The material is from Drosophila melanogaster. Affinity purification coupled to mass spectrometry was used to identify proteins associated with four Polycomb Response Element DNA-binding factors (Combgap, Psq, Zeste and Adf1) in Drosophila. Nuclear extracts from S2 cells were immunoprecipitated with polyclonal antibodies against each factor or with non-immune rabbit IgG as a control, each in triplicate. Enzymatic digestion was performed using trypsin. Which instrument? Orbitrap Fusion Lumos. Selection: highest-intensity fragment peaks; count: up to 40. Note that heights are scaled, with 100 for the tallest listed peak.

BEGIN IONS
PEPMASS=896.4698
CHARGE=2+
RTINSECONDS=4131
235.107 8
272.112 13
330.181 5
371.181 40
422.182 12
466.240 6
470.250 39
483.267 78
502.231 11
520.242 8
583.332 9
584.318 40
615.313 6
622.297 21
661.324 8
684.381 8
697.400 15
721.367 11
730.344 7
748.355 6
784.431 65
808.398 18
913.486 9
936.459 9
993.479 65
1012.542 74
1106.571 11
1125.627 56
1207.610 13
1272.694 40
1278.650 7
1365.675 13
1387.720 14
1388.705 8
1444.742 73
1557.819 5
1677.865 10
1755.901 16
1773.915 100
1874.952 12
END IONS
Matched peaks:
483.267  y4
584.318  y5
697.400  y6
784.431  y7
1012.542  y9
1125.627  y10
1272.694  y11
1387.720  y12
1444.742  y13
1557.819  y14
235.107  b2
520.242  b5
466.240  y4-17
330.181  b3-18
502.231  b5-18
1388.705  b13-18
Proposed peptides:
#1 FSIGDFLDISITPPNR | 99%
Elemental formula: C82H126N20O25
Mass error: +2.6 ppm
Intensity explained: 52%
Backbone bonds with an ion: 10 of 15
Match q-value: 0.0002
Source protein: Histone deacetylase complex subunit SAP18 (Bin1, Q9VEX9)
Species: Drosophila melanogaster
Precursor neutral mass: 1790.925 Da
Stretches of unproven order: F1-S2, D8-I9, P13-R16